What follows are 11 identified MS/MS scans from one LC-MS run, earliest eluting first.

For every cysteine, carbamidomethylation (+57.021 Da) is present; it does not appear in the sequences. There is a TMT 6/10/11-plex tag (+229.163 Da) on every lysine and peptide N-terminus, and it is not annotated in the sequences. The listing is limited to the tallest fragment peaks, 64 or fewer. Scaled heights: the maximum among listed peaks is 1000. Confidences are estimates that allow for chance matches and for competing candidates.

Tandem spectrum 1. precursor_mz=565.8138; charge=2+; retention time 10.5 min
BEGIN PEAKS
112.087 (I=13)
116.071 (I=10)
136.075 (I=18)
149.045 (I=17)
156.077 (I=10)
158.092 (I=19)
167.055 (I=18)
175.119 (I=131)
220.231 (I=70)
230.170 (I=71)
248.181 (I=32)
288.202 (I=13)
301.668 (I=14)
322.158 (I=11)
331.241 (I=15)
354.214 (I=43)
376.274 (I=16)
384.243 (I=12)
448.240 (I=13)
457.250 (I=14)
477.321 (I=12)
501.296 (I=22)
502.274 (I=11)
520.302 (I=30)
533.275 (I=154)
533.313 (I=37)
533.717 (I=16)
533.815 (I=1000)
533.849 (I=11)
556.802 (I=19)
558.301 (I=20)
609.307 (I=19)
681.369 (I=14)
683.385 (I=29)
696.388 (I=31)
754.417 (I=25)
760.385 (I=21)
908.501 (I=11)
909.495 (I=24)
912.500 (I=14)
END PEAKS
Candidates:
#1 M(+15.99)APSQPVR (0.90)
PTMs: oxidation on M1
Monoisotopic mass: 1129.6117 Da
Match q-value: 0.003
Stretches of unproven order: P3-Q5, P6-V7
Annotation:
ion	m/z
y1	175.119
y6	683.385
y7	754.417
b2	448.240
b5	760.385
y1-NH3	158.092
y3-NH3	354.214
b2-CH4SO	384.243
b5-CH4SO	696.388
precursor-CH4SO(2+)	533.815
precursor-H2O(2+)	556.802
imm. R-NH3	112.087
intact tag	230.170

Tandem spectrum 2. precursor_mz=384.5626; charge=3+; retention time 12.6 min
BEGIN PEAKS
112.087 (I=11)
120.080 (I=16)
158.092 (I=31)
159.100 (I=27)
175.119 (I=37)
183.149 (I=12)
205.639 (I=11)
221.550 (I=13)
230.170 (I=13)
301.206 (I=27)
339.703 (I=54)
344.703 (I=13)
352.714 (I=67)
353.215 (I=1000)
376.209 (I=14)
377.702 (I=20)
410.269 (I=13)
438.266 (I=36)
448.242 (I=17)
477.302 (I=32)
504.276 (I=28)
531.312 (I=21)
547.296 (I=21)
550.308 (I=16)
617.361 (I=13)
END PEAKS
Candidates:
#1 AHPLTVER (0.90)
PTMs: only the fixed ones
Monoisotopic mass: 1150.6661 Da
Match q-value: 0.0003
Stretches of unproven order: T5-E7
Annotation:
ion	m/z
y1	175.119
y4	504.276
y5	617.361
b1	301.206
b2	438.266
y1-NH3	158.092
a2	410.269
imm. R-NH3	112.087
intact tag	230.170

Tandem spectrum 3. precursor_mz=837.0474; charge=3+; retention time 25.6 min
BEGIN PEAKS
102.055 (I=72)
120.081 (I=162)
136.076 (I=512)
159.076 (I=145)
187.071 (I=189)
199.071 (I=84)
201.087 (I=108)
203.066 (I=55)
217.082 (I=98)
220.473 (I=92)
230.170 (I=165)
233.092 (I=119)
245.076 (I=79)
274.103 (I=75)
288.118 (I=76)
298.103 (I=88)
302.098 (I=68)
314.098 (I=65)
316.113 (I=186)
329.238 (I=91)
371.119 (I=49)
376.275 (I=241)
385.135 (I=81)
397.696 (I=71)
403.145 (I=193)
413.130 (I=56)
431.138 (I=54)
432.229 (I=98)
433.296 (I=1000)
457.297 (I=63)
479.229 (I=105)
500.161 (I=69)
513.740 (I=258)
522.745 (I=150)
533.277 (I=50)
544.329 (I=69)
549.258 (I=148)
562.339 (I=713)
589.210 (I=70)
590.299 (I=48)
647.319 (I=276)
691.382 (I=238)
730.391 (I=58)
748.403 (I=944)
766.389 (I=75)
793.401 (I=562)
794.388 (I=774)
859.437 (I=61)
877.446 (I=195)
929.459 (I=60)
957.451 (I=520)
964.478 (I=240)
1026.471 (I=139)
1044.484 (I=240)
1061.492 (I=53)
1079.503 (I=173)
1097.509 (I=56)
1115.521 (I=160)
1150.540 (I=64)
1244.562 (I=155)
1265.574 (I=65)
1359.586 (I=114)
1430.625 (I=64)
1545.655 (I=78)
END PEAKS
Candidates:
#1 SDTGGFYSAEDADSEGEEGK (0.99)
PTMs: only the fixed ones
Monoisotopic mass: 2508.1182 Da
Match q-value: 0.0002
Stretches of unproven order: S1-D2
Annotation:
ion	m/z
y1	376.275
y2	433.296
y3	562.339
y4	691.382
y5	748.403
y6	877.446
y7	964.478
y8	1079.503
y9	1150.540
y10	1265.574
b2	432.229
b3	533.277
b4	590.299
b5	647.319
b6	794.388
b7	957.451
b8	1044.484
b9	1115.521
b10	1244.562
b11	1359.586
b12	1430.625
b13	1545.655
y3-H2O	544.329
y5-H2O	730.391
y6-H2O	859.437
y8-H2O	1061.492
b8-H2O	1026.471
b9-H2O	1097.509
a6	766.389
a7	929.459
internal TG	159.076
internal DA	187.071
internal DT-H2O	199.071
internal AE	201.087
internal DS	203.066
internal DT	217.082
internal ED	245.076
internal DTG	274.103
internal SAE	288.118
internal AED-H2O	298.103
internal DAD	302.098
internal AED	316.113
internal SAED	403.145
internal EDAD	431.138
imm. E	102.055
imm. F	120.081
imm. Y	136.076
intact tag	230.170

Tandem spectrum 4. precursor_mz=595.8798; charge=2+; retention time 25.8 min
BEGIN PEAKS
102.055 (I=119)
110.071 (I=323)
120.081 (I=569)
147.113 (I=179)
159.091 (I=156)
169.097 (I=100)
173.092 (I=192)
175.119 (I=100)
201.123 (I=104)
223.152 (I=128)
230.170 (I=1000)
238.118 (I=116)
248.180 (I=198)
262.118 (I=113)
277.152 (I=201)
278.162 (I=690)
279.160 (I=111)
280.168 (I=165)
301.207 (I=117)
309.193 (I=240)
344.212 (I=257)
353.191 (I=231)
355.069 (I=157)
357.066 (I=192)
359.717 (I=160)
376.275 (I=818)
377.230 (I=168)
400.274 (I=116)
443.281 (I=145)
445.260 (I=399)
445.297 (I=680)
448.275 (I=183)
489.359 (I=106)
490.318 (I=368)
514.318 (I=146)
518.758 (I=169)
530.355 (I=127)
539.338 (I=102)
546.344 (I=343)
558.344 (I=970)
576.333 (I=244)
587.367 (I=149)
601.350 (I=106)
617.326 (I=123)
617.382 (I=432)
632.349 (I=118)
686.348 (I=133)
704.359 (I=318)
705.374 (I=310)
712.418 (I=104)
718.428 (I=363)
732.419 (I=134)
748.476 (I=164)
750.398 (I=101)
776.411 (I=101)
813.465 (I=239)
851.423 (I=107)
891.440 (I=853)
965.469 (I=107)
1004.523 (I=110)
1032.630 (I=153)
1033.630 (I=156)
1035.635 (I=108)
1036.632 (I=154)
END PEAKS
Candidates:
#1 NVTSALK (0.90)
PTMs: only the fixed ones
Monoisotopic mass: 1189.7436 Da
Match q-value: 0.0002
Stretches of unproven order: T3-A5
Annotation:
ion	m/z
y1	376.275
y2	489.359
y5	748.476
b1	344.212
b2	443.281
precursor-NH3(2+)	587.367
intact tag	230.170

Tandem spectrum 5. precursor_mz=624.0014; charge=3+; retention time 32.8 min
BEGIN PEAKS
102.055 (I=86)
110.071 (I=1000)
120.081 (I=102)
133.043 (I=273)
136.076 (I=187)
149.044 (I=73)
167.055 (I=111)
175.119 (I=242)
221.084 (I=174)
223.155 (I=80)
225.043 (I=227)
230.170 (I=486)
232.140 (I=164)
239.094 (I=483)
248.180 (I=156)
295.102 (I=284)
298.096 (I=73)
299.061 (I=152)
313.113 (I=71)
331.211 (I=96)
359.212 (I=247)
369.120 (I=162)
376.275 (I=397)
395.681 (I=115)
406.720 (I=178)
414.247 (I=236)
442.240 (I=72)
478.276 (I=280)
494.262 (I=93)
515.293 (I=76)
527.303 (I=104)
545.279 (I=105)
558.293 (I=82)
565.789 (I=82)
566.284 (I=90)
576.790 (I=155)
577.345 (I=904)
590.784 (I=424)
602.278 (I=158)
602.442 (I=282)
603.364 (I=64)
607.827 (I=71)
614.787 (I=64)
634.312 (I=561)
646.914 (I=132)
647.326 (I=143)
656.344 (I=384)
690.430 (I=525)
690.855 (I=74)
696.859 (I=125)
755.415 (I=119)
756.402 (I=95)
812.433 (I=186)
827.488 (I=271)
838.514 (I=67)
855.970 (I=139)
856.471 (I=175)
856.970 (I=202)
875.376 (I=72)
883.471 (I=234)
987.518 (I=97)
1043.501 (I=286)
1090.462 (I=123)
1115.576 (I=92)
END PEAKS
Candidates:
#1 EPAEVGACHIVFVGR (0.99)
PTMs: only the fixed ones
Monoisotopic mass: 1868.9770 Da
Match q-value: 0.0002
Stretches of unproven order: P2-A3
Annotation:
ion	m/z
y1	175.119
y2	232.140
y3	331.211
y4	478.276
y5	577.345
y6	690.430
y7	827.488
y7(2+)	414.247
y8	987.518
y8(2+)	494.262
y10	1115.576
y10(2+)	558.293
y11(2+)	607.827
b1	359.212
b3	527.303
b4	656.344
b5	755.415
b6	812.433
b7	883.471
b8	1043.501
b9(2+)	590.784
b10(2+)	647.326
b11(2+)	696.859
internal CH	298.096
imm. E	102.055
imm. H	110.071
imm. F	120.081
imm. C(cam)	133.043
intact tag	230.170

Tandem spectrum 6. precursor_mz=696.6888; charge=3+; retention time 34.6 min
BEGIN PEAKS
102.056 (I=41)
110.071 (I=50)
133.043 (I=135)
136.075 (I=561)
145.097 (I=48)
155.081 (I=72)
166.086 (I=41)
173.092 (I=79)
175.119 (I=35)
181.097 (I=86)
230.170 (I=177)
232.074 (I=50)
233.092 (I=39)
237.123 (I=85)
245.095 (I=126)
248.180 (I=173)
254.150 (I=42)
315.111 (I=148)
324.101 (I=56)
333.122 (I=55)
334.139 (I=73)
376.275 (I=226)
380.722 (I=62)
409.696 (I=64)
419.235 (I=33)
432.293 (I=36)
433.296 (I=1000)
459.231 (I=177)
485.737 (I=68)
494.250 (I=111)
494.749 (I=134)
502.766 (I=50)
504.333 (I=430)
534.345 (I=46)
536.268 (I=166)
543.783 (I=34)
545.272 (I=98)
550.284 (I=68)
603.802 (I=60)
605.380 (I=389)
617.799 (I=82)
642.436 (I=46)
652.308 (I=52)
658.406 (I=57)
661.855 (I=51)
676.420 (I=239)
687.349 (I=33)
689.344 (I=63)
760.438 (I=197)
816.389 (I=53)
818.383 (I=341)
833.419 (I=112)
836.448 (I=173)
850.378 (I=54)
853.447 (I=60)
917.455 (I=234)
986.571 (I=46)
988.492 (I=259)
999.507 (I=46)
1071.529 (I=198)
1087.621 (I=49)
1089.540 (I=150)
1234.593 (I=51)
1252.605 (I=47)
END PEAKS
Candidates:
#1 WGSEEVATYCATAGK (0.99)
PTMs: only the fixed ones
Monoisotopic mass: 2087.0399 Da
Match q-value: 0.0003
Stretches of unproven order: W1-E4
Annotation:
ion	m/z
y1	376.275
y2	433.296
y3	504.333
y4	605.380
y5	676.420
y6	836.448
y7	999.507
b4	689.344
b5	818.383
b6	917.455
b7	988.492
b8	1089.540
b9	1252.605
y5-H2O	658.406
b8-H2O	1071.529
b9-H2O	1234.593
internal AT-CO	145.097
internal AT-H2O	155.081
internal AT	173.092
internal CA	232.074
internal CAT-H2O	315.111
internal YC	324.101
internal CAT	333.122
imm. E	102.056
imm. C(cam)	133.043
imm. Y	136.075
intact tag	230.170

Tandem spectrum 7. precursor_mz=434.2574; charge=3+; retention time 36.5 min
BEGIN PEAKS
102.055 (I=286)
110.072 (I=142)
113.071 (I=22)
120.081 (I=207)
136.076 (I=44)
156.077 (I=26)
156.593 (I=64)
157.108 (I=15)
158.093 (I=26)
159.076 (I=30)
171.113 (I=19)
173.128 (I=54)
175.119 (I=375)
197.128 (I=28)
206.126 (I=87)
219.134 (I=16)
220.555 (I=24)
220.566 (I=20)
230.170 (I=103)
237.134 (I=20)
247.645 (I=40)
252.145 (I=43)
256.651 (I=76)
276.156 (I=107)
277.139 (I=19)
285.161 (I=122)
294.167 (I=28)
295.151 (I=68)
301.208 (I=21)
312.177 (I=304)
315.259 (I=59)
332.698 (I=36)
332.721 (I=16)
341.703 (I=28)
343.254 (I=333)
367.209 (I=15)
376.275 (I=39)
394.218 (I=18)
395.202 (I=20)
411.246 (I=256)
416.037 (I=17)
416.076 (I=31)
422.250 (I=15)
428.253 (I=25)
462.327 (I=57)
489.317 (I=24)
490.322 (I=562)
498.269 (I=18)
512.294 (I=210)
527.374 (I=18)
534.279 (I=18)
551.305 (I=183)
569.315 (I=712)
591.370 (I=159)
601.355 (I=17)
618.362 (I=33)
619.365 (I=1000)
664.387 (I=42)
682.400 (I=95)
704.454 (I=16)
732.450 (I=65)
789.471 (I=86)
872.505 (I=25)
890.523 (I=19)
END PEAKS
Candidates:
#1 LFELGTVHR (0.99)
PTMs: only the fixed ones
Monoisotopic mass: 1299.7502 Da
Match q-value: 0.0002
Stretches of unproven order: none
Annotation:
ion	m/z
y1	175.119
y2	312.177
y2(2+)	156.593
y3	411.246
y3(2+)	206.126
y4	512.294
y4(2+)	256.651
y5	569.315
y5(2+)	285.161
y6	682.400
y6(2+)	341.703
b1	343.254
b2	490.322
b3	619.365
b4	732.450
b5	789.471
b6	890.523
y1-H2O	157.108
y1-NH3	158.093
y2-H2O	294.167
y2-NH3	295.151
y3-NH3	394.218
y4-H2O(2+)	247.645
y5-H2O	551.305
y5-H2O(2+)	276.156
y6-H2O	664.387
y6-H2O(2+)	332.698
b3-H2O	601.355
b6-H2O	872.505
a1	315.259
a2	462.327
a3	591.370
a4	704.454
precursor-H2O(3+)	428.253
internal GT	159.076
internal LG	171.113
internal VH	237.134
internal GTVH	395.202
imm. E	102.055
imm. H	110.072
imm. F	120.081
intact tag	230.170

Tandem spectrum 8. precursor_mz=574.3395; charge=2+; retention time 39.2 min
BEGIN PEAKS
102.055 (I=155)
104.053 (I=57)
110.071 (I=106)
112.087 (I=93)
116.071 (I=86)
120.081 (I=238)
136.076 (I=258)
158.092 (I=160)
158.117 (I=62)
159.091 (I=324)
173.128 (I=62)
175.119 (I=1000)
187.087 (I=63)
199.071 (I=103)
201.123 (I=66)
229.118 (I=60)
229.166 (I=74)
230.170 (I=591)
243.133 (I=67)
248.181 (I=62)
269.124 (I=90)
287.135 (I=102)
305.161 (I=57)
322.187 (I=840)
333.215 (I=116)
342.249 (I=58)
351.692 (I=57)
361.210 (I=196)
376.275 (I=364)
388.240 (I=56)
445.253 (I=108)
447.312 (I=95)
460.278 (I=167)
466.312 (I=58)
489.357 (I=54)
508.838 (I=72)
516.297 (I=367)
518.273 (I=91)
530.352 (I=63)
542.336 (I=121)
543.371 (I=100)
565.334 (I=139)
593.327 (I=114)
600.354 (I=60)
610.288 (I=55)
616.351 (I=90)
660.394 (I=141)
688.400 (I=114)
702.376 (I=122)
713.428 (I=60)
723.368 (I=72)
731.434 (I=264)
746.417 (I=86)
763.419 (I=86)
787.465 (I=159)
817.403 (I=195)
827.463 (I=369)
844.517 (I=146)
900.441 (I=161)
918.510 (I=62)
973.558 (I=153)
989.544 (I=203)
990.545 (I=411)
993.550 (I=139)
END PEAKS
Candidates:
#1 MVLSALER (0.99)
PTMs: only the fixed ones
Monoisotopic mass: 1146.6634 Da
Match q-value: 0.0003
Stretches of unproven order: L3-S4
Annotation:
ion	m/z
y1	175.119
y6	688.400
y7	787.465
b1	361.210
b2	460.278
b4	660.394
b5	731.434
b6	844.517
b7	973.558
y1-NH3	158.092
y2-NH3	287.135
b5-H2O	713.428
a1	333.215
precursor-H2O(2+)	565.334
imm. E	102.055
imm. M	104.053
imm. R-NH3	112.087
intact tag	230.170

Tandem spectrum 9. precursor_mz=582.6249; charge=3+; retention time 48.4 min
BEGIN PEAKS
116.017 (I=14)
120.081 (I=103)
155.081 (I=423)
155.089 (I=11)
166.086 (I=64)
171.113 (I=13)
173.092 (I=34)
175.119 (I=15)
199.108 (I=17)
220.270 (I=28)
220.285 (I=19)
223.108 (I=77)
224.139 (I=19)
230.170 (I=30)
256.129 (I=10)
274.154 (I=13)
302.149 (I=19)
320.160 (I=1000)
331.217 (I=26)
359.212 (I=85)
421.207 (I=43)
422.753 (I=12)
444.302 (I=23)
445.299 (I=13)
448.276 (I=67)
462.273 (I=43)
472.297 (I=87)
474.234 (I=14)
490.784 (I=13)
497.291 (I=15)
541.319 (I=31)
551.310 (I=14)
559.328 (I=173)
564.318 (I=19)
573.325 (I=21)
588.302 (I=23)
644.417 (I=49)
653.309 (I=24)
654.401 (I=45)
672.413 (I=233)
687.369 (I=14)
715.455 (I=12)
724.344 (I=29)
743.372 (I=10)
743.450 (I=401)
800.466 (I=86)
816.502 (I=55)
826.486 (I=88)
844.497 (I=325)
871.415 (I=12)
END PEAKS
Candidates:
#1 TPCVSTFAAFMER (0.90)
PTMs: only the fixed ones
Monoisotopic mass: 1744.8480 Da
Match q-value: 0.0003
Stretches of unproven order: P2-C3, S5-T6, A9-E12
Annotation:
ion	m/z
y1	175.119
y5	653.309
y6	724.344
y7	871.415
b1	331.217
b3	588.302
b4	687.369
imm. F	120.081
intact tag	230.170

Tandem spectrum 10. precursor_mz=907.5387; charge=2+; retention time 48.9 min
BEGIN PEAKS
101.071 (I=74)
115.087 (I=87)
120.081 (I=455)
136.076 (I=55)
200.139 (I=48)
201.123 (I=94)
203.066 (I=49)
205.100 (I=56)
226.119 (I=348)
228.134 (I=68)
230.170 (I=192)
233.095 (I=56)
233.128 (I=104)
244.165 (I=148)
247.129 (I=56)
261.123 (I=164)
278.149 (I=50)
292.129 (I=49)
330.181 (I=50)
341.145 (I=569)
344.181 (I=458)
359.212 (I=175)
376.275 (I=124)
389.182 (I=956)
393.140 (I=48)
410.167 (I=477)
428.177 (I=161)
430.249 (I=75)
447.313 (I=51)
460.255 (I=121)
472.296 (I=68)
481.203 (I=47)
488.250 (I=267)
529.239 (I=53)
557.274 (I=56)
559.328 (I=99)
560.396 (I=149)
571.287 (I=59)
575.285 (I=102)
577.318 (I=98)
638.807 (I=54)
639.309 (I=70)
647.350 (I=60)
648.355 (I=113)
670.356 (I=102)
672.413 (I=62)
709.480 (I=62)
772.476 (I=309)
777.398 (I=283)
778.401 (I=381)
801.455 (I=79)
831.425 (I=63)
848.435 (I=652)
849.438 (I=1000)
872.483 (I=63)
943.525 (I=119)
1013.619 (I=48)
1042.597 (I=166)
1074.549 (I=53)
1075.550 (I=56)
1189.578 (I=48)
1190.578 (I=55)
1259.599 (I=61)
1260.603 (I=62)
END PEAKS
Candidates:
#1 ELSIEAAVPDLAK (0.90)
PTMs: only the fixed ones
Monoisotopic mass: 1813.0603 Da
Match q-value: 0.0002
Stretches of unproven order: P9-D10
Annotation:
ion	m/z
y1	376.275
y2	447.313
y3	560.396
y5	772.476
y8	1013.619
b1	359.212
b2	472.296
b3	559.328
b4	672.413
b5	801.455
b6	872.483
b7	943.525
b8	1042.597
intact tag	230.170

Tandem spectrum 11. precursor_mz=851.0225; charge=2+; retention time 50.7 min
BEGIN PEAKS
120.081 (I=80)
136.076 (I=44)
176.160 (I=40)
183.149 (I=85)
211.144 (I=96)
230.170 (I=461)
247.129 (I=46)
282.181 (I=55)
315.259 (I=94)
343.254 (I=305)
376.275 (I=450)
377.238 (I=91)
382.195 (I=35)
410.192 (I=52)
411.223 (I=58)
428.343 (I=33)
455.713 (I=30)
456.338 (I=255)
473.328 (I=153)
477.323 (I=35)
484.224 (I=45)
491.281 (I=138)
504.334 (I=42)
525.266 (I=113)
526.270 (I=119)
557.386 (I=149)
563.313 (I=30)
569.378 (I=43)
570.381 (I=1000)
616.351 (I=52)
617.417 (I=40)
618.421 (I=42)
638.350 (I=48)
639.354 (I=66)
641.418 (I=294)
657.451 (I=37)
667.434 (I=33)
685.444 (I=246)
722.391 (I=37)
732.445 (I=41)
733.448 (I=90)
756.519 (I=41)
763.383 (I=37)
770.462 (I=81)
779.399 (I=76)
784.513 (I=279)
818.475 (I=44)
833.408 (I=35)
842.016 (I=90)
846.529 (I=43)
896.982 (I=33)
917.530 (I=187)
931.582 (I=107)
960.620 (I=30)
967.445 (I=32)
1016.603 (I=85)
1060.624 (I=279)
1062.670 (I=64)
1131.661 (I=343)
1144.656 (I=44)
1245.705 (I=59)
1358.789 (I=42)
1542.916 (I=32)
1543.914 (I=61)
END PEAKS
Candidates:
#1 LLTQVFEAPPK (0.99)
PTMs: only the fixed ones
Monoisotopic mass: 1700.0278 Da
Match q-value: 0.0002
Stretches of unproven order: none
Annotation:
ion	m/z
y1	376.275
y2	473.328
y3	570.381
y4	641.418
y5	770.462
y6	917.530
y7	1016.603
y8	1144.656
y9	1245.705
y10	1358.789
b1	343.254
b2	456.338
b3	557.386
b4	685.444
b5	784.513
b6	931.582
b7	1060.624
b8	1131.661
b4-H2O	667.434
a1	315.259
a2	428.343
a4	657.451
a5	756.519
precursor-H2O(2+)	842.016
imm. F	120.081
intact tag	230.170

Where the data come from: The analysed material came from Oceanidesulfovibrio marinus. Experimental condition: run type: fraction series; strain: CS1; material: cells. Enzyme used for proteolysis: trypsin. The spectra come from Q Exactive Plus, and fragmentation was by HCD.